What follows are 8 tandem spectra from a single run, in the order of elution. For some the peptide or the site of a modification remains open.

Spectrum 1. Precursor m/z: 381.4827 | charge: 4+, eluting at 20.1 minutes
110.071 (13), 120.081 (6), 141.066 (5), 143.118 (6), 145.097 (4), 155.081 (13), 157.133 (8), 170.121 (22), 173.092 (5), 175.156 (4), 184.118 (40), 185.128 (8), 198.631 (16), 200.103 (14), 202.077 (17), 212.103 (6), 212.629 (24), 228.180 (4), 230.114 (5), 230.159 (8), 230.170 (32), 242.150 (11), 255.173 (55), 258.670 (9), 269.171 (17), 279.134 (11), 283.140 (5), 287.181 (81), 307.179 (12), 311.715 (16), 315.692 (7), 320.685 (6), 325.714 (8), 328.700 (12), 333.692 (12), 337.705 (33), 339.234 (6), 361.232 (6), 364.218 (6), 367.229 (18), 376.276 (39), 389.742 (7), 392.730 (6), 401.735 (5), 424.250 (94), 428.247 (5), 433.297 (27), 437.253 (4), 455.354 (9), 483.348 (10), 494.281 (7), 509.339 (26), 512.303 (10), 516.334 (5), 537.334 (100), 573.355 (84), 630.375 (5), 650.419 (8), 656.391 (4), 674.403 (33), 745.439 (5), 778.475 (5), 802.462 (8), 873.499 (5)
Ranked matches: {"(+229.16)-HGLIAGATGT(-18.01)GK(+229.16)": 0.90}
Bond coverage: 11 of 11
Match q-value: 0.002
Residues the ladder does not order: none
Fragment ions:
376.28	y1
433.30	y2
516.33	y3
258.67	y3++
573.36	y4
287.18	y4++
674.40	y5
337.71	y5++
745.44	y6
802.46	y7
401.74	y7++
873.50	y8
437.25	y8++
367.23	b1
184.12	b1++
424.25	b2
212.63	b2++
537.33	b3
269.17	b3++
650.42	b4
325.71	b4++
361.23	b5++
778.48	b6
389.74	b6++
656.39	y5-H2O
328.70	y5-H2O++
364.22	y6-H2O++
392.73	y7-H2O++
428.25	y8-H2O++
339.23	a1
509.34	a3
141.07	int(GT(-18.01))
145.10	int(AT-CO)
155.08	int(AT-H2O)
157.13	int(IA-CO)
173.09	int(AT)
185.13	int(IA)
200.10	int(AGA)
212.10	int(GAT-H2O)
230.11	int(GAT)
242.15	int(IAG)
110.07	imm H
230.17	cleaved tag

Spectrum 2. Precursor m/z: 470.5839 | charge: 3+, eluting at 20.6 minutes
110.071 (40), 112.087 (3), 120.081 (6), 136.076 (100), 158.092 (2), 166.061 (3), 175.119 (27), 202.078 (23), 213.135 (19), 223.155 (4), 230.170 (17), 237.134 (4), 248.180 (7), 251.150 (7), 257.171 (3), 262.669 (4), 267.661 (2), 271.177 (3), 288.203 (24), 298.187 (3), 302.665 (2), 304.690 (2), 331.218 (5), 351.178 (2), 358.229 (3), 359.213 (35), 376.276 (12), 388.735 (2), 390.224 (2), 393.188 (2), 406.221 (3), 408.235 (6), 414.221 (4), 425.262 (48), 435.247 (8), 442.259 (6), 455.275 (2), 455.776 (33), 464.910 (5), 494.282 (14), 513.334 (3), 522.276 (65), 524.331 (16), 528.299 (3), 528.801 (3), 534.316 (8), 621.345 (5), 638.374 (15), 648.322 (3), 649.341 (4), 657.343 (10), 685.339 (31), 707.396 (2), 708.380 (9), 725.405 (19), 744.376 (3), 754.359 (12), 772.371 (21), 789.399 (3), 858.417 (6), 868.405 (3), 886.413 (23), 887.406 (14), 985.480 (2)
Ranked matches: {"(+229.16)-EYYSNVHLR": 0.99}
Bond coverage: 8 of 8
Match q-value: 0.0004
Residues the ladder does not order: none
Fragment ions:
175.12	y1
288.20	y2
425.26	y3
213.14	y3++
524.33	y4
262.67	y4++
638.37	y5
725.41	y6
359.21	b1
522.28	b2
685.34	b3
772.37	b4
886.41	b5
985.48	b6
158.09	y1-NH3
271.18	y2-NH3
408.24	y3-NH3
621.35	y5-NH3
707.40	y6-H2O
708.38	y6-NH3
754.36	b4-H2O
868.41	b5-H2O
331.22	a1
494.28	a2
657.34	a3
744.38	a4
858.42	a5
464.91	p-NH3+++
223.16	int(HL-CO)
237.13	int(VH)
251.15	int(HL)
351.18	int(NVH)
110.07	imm H
112.09	imm R-NH3
136.08	imm Y
230.17	cleaved tag

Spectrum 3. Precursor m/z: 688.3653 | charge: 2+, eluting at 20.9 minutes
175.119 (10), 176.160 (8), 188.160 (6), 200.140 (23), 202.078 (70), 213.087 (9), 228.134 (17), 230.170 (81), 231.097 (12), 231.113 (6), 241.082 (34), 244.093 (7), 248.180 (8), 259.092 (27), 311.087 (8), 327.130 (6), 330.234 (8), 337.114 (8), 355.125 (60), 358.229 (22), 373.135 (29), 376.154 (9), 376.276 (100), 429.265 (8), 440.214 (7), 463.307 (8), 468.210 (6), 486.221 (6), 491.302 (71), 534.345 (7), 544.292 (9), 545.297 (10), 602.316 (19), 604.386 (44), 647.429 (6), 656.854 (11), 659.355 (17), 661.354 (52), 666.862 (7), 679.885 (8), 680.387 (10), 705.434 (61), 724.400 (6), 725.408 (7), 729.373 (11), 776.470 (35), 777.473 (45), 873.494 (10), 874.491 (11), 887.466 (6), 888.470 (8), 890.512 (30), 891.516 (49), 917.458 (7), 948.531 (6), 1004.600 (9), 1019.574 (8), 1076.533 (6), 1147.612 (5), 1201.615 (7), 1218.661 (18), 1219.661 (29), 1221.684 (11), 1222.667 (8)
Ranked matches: {"EENLNATIDK(+229.16)": 0.99}
Bond coverage: 8 of 9
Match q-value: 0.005
Residues the ladder does not order: none
Fragment ions:
376.28	y1
491.30	y2
604.39	y3
705.43	y4
776.47	y5
890.51	y6
259.09	b2
373.14	b3
486.22	b4
873.49	y6-NH3
241.08	b2-H2O
355.13	b3-H2O
468.21	b4-H2O
231.10	a2
200.14	int(NL-CO)
228.13	int(NL)
244.09	int(EN)
230.17	cleaved tag
874.49	y6-NH3 M+1

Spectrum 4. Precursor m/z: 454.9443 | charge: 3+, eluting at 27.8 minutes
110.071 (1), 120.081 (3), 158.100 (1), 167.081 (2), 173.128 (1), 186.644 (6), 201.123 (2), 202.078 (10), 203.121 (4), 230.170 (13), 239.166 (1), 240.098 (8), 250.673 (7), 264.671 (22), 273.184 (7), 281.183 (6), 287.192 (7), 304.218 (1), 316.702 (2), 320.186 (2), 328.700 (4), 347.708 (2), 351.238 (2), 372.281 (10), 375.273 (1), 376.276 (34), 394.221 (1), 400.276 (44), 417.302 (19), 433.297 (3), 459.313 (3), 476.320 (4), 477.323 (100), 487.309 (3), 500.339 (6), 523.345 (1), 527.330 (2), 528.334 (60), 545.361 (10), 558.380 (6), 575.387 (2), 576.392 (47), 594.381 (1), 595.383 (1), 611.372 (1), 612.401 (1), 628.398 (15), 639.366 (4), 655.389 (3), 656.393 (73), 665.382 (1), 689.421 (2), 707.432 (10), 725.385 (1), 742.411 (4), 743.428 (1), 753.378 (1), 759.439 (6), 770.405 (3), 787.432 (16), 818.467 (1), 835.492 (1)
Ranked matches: {"(+229.16)-GIQQMVTK(+229.16)": 0.99}
Bond coverage: 7 of 7
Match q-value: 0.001
Protein match: Dipeptidyl-peptidase (EU348_18435, A0A411DRR5)
Residues the ladder does not order: none
Fragment ions:
376.28	y1
477.32	y2
239.17	y2++
576.39	y3
707.43	y4
835.49	y5
287.19	b1
400.28	b2
528.33	b3
656.39	b4
787.43	b5
459.31	y2-H2O
558.38	y3-H2O
689.42	y4-H2O
818.47	y5-NH3
639.37	b4-NH3
770.41	b5-NH3
372.28	a2
500.34	a3
628.40	a4
759.44	a5
173.13	int(VT-CO)
201.12	int(VT)
230.17	cleaved tag

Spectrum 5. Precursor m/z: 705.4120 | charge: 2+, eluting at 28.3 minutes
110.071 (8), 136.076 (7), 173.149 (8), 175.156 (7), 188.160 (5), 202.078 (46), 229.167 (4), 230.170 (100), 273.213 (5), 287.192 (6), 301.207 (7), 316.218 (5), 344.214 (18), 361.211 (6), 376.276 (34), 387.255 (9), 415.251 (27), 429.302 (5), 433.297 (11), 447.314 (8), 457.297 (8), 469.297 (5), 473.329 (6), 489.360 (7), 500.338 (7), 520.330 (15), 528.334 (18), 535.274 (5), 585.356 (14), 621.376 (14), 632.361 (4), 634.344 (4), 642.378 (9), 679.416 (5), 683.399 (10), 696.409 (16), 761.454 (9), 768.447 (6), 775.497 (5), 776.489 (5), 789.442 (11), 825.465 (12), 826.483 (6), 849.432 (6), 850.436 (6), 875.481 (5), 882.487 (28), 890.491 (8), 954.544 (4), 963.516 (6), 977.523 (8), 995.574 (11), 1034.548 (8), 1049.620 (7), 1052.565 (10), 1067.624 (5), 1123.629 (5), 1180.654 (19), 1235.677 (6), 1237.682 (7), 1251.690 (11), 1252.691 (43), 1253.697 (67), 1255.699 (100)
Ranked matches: {"(+229.16)-GGALGGFTSGK(+229.16)": 0.99}
Bond coverage: 10 of 10
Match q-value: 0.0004
Residues the ladder does not order: none
Fragment ions:
376.28	y1
433.30	y2
520.33	y3
621.38	y4
768.45	y5
825.47	y6
882.49	y7
995.57	y8
1123.63	y10
287.19	b1
344.21	b2
415.25	b3
528.33	b4
585.36	b5
642.38	b6
789.44	b7
890.49	b8
977.52	b9
1034.55	b10
316.22	a2
387.26	a3
500.34	a4
761.45	a7
696.41	p-H2O++
230.17	cleaved tag

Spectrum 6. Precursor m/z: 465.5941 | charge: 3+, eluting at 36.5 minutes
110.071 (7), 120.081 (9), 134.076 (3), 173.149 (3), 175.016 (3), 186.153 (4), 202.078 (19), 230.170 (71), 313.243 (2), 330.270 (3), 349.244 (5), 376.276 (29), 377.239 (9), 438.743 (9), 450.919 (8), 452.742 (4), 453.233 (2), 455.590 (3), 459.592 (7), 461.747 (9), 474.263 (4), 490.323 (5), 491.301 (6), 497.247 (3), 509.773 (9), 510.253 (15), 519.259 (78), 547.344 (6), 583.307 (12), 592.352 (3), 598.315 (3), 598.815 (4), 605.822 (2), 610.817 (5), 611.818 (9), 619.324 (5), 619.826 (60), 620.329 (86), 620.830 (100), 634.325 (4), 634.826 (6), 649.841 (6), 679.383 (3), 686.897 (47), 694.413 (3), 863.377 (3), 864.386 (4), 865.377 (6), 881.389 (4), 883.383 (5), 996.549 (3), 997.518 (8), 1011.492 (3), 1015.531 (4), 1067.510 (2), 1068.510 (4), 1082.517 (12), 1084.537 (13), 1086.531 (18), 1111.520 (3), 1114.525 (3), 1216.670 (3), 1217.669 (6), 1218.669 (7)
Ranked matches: no confident match

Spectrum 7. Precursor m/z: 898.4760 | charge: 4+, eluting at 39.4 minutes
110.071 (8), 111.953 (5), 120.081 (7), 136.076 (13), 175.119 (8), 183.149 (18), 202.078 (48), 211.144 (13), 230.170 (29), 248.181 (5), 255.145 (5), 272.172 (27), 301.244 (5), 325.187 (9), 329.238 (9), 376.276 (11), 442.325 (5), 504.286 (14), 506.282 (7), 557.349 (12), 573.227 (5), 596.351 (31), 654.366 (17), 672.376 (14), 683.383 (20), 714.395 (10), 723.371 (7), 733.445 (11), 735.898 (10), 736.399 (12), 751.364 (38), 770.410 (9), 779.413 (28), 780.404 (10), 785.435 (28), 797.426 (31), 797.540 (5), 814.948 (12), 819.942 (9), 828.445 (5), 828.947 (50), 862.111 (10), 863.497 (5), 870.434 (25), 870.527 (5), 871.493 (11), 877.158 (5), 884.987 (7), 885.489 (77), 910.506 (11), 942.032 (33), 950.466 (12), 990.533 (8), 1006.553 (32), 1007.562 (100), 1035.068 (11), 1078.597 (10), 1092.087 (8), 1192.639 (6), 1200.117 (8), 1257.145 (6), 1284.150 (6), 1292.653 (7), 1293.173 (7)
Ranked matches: {"(+229.16)-VIN(+0.98)DYDK(+229.16)YSVLIEGNTDNAPLNSPNLPR": 0.99}
Bond coverage: 23 of 27
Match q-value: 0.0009
Protein match: OmpA-like domain-containing protein (EU348_01860, A0A411DI26)
Residues the ladder does not order: Y5-D6, T16-D17, P24-L26
Fragment ions:
175.12	y1
272.17	y2
596.35	y5
683.38	y6
797.43	y7
910.51	y8
1007.56	y9
504.29	y9++
1078.60	y10
1192.64	y11
329.24	b1
442.33	b2
557.35	b3
672.38	b4
950.47	b6
654.37	b7++
735.90	b8++
779.41	b9++
828.95	b10++
885.49	b11++
942.03	b12++
1006.55	b13++
1035.07	b14++
1092.09	b15++
1200.12	b17++
1257.15	b18++
1292.65	b19++
255.15	y2-NH3
780.40	y7-NH3
990.53	y9-NH3
770.41	b9-H2O++
819.94	b10-H2O++
1284.15	b19-NH3++
301.24	a1
183.15	int(PL-CO)
211.14	int(PL)
325.19	int(PLN)
136.08	imm Y
230.17	cleaved tag
736.40	b8++ M+1

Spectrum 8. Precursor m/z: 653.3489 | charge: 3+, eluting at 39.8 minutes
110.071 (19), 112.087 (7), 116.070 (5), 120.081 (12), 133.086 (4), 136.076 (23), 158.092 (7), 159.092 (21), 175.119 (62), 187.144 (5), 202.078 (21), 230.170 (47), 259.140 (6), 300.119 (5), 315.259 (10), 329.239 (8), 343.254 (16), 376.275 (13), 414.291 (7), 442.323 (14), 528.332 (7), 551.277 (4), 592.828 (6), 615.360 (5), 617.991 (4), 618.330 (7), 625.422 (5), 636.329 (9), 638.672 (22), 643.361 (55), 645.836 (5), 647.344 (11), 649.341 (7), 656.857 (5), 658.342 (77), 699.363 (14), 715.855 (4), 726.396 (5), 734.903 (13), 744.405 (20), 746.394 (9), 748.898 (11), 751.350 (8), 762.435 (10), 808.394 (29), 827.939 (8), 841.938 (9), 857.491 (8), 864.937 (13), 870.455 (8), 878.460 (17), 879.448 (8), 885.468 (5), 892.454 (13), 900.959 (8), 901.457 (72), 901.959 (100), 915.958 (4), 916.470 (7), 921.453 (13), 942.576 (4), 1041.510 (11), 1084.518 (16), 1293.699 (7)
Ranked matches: not identified

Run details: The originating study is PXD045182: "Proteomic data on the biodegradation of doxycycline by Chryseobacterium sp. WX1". The sample is from Chryseobacterium sp. P567. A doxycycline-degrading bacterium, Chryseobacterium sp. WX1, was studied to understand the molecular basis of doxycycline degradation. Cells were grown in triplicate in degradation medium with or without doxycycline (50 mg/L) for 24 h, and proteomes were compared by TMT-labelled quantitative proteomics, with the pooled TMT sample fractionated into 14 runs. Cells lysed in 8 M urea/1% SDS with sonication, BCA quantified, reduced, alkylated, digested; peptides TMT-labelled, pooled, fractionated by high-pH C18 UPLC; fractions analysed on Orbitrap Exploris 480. Conditions of this sample: strain: WX1; material: cells; time: 24 h; medium: doxycycline degradation medium. Peptides were generated by digestion with trypsin. Measured on Orbitrap Exploris 480 (HCD).